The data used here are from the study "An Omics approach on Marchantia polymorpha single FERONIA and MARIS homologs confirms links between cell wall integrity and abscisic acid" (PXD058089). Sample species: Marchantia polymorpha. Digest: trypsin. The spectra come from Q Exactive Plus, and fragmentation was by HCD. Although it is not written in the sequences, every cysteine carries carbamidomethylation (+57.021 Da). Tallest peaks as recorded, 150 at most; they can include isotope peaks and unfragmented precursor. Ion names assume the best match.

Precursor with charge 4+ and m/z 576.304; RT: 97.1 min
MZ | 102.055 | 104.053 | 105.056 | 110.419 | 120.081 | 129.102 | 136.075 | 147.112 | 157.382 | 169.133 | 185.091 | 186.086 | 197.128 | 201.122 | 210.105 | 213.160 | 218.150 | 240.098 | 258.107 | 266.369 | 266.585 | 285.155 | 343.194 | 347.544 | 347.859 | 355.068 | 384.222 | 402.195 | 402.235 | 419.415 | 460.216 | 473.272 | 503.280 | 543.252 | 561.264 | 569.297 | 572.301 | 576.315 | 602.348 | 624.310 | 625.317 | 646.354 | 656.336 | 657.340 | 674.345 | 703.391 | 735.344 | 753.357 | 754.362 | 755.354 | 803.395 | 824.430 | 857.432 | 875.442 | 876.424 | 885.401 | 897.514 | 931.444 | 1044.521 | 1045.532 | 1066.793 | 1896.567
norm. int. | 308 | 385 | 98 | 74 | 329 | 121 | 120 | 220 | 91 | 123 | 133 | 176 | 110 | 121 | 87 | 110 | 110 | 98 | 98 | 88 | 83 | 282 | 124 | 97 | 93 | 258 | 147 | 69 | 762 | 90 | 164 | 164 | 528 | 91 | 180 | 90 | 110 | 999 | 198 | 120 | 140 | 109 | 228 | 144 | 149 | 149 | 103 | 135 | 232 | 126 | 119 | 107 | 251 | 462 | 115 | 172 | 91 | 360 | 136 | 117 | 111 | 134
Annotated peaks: y1 = 147.112; y4 = 402.235; y5 = 503.280; y6 = 602.348; y7 = 703.391; y9 = 875.442; b2 = 185.091; b5 = 460.216; b6 = 561.264; b7 = 674.345; b8 = 803.395; b9 = 931.444; b10 = 1044.521; y1-18 = 129.102; y4-18 = 384.222; y7-18(2+) = 343.194; y9-18 = 857.432; b6-18 = 543.252; b7-18 = 656.336; a7 = 646.354; AN internal = 186.086; TV internal = 201.122; IV internal = 213.160; EQ-18 internal = 240.098; EQ internal = 258.107; VAN internal = 285.155; Imm-E = 102.055; Imm-F = 120.081; b7-18 13C = 657.340; b10 13C = 1045.532
Candidates:
1. SPFAGTIEQIVANVGDTVTPGTK	confident
Molecular formula: C101H164N26O35 | Calculated mass: 2301.1852 Da | Intensity explained: 57% | Precursor neutral mass: 2301.187 Da | Order taken from the database: S1-P2, F3-G5, V11-V14, G15-D16, P20-T22